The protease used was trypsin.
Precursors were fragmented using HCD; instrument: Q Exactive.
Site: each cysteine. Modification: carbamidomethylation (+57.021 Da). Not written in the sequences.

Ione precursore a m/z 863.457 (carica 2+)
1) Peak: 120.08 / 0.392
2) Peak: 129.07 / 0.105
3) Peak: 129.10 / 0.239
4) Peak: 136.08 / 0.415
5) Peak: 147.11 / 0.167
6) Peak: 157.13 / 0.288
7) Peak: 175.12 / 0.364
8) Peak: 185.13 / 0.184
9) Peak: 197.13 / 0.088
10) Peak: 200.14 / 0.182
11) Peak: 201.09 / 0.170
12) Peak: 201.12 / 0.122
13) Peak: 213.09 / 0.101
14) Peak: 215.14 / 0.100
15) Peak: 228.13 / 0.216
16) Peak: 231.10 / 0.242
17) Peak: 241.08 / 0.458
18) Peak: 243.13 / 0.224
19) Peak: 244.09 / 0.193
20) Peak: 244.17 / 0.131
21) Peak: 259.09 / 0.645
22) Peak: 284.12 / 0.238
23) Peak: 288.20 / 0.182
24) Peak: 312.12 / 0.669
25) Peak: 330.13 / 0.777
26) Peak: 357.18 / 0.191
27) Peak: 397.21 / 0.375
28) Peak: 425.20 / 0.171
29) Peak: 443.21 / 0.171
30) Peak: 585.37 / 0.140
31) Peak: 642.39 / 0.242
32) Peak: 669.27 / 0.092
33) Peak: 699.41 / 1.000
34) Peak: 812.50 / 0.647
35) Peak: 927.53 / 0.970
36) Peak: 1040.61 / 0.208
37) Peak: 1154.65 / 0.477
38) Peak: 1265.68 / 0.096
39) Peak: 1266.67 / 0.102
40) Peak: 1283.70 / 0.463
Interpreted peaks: 175.12 [y1]; 288.20 [y2]; 585.37 [y5]; 642.39 [y6]; 699.41 [y7]; 812.50 [y8]; 927.53 [y9]; 1040.61 [y10]; 1154.65 [y11]; 1283.70 [y12]; 259.09 [b2]; 330.13 [b3]; 443.21 [b4]; 1265.68 [y12-H2O]; 1266.67 [y12-NH3]; 241.08 [b2-H2O]; 312.12 [b3-H2O]; 425.20 [b4-H2O]; 669.27 [b6-NH3]; 231.10 [a2]; 157.13 [int. AI-CO]; 185.13 [int. AI]; 200.14 [int. NI-CO]; 201.09 [int. EA]; 201.12 [int. SL]; 215.14 [int. IE-CO]; 228.13 [int. NI]; 243.13 [int. IE]; 244.09 [int. EN]; 357.18 [int. IEN]
Shortlist:
#1 EEAIENIDIGGPSLLR	99%
Modifications: none; Molecular formula: C74H124N20O27; Monoisotopic mass: 1724.8945 Da; Explained intensity: 82%; Measured neutral mass: 1724.899 Da; Order not shown by the fragments: P12-L14